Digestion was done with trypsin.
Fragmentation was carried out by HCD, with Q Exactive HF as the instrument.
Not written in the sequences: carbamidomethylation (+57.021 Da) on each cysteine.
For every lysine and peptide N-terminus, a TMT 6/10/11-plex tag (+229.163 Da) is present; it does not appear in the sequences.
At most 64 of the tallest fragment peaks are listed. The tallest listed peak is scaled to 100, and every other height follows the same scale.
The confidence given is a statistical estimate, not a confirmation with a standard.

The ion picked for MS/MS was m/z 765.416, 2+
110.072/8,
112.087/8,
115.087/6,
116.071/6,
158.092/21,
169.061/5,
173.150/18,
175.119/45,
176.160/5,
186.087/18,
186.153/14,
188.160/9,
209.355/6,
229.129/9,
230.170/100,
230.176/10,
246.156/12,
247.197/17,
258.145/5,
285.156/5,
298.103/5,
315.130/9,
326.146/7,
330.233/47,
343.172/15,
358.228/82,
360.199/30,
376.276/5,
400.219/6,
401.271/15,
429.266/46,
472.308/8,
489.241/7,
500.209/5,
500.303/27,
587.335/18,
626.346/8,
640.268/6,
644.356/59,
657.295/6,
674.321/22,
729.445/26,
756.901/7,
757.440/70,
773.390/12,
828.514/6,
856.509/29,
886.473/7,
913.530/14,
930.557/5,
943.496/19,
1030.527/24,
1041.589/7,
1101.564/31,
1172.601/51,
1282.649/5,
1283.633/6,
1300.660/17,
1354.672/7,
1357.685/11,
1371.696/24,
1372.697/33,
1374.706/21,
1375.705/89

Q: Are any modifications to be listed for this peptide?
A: No, nothing to report.

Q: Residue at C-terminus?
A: Arginine [R].

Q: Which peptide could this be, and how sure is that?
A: QAASGLVGQENAR (99%)

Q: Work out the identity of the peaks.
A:
| m/z | ion |
|---|---|
| 175.119 | y1+ |
| 246.156 | y2+ |
| 360.199 | y3+ |
| 489.241 | y4+ |
| 674.321 | y6+ |
| 773.390 | y7+ |
| 886.473 | y8+ |
| 943.496 | y9+ |
| 1030.527 | y10+ |
| 1101.564 | y11+ |
| 1172.601 | y12+ |
| 358.228 | b1+ |
| 429.266 | b2+ |
| 500.303 | b3+ |
| 587.335 | b4+ |
| 644.356 | b5+ |
| 757.440 | b6+ |
| 856.509 | b7+ |
| 913.530 | b8+ |
| 1041.589 | b9+ |
| 158.092 | y1-NH3+ |
| 229.129 | y2-NH3+ |
| 343.172 | y3-NH3+ |
| 657.295 | y6-NH3+ |
| 626.346 | b5-H2O+ |
| 330.233 | a1+ |
| 401.271 | a2+ |
| 472.308 | a3+ |
| 729.445 | a6+ |
| 828.514 | a7+ |
| 756.901 | precursor-NH3++ |
| 186.087 | internal GQ |
| 258.145 | internal SGL |
| 285.156 | internal VGQ |
| 315.130 | internal GQE |
| 112.087 | immonium R-NH3 |
| 230.170 | whole tag |

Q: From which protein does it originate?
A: RuvB-like 1 (RUVBL1, Q9Y265), residues 34 to 46.